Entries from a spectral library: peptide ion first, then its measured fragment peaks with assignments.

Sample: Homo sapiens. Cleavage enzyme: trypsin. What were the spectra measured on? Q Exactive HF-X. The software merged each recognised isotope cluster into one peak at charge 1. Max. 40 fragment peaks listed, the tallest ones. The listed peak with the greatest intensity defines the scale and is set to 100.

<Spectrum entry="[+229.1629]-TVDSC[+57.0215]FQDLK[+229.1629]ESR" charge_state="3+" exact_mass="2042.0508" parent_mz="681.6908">
<mz_array>110.071 120.081 133.043 158.093 173.150 175.119 230.171 262.152 303.224 331.219 343.255 456.339 540.265 543.372 545.315 632.346 656.456 778.422 792.377 835.444 861.538 880.404 932.497 976.565 1182.532 1254.703 1342.632 1343.833 1420.779 1438.790 1444.883 1499.758 1695.895 1814.905 1868.923 1871.927 1885.938 1887.944 2026.049 2044.065</mz_array>
<intensity_array>13 22 13 8 8 25 77 41 8 17 13 10 10 20 33 11 8 18 16 8 50 17 26 8 15 12 10 9 9 15 9 28 9 8 12 10 19 51 9 100</intensity_array>
<assignment>"" "immonium F" "immonium C(cam)" "y(1)-NH3" "" "y(1)" "intact tag" "y(2)" "a(1)" "b(1)" "" "" "" "" "b(3)" "b(4)" "" "" "b(5)" "" "y(5)" "" "" "y(6)" "b(8)" "" "" "" "" "" "" "" "" "" "" "" "" "" "" ""</assignment>
</Spectrum>
Match probability: 99%